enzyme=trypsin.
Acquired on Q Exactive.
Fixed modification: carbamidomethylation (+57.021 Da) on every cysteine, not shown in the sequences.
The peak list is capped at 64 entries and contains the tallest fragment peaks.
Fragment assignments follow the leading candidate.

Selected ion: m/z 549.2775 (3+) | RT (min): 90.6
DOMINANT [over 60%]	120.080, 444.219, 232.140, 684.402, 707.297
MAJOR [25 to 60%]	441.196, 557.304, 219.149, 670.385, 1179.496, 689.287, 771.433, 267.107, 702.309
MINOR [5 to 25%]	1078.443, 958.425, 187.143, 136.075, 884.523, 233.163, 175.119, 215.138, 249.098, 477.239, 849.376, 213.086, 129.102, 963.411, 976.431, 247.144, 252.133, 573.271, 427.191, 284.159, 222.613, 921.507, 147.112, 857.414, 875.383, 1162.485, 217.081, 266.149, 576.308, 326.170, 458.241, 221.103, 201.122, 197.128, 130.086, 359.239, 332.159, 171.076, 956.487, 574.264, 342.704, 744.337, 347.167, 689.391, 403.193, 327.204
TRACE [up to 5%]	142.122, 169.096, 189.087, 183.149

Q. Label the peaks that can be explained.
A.
- y1 +R, 175.119
- y2 +G, 232.140
- y3 +D, 347.167
- y4 +P, 444.219
- y4++, 222.613
- y5 +L, 557.304
- y6 +I, 670.385
- y7 +T, 771.433
- b2 +EH, 267.107
- b6, 707.297
- b8 +PA, 875.383
- b9 +T, 976.431
- y4-NH3, 427.191
- y9-H2O, 921.507
- b2-H2O, 249.098
- b5-H2O, 574.264
- b6-H2O, 689.287
- b9-H2O, 958.425
- int(PA), 169.096
- int(TI-CO), 187.143
- int(TI-H2O), 197.128
- int(PD), 213.086
- int(TI), 215.138
- int(PDL), 326.170
- int(PDLD), 441.196

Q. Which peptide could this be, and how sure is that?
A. EHPDLDPATILPDGR
Match confidence: confident, 99%
Also possible: n/a

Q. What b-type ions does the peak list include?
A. b2, b6, b8 and b9.

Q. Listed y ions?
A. y1, y2, y3, y4, y5, y6 and y7.

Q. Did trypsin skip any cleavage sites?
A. There are none.

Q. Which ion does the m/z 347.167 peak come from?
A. m/z: 347.167 | Ion: y3 | Description: the last 3 residues (DGR), charge 1+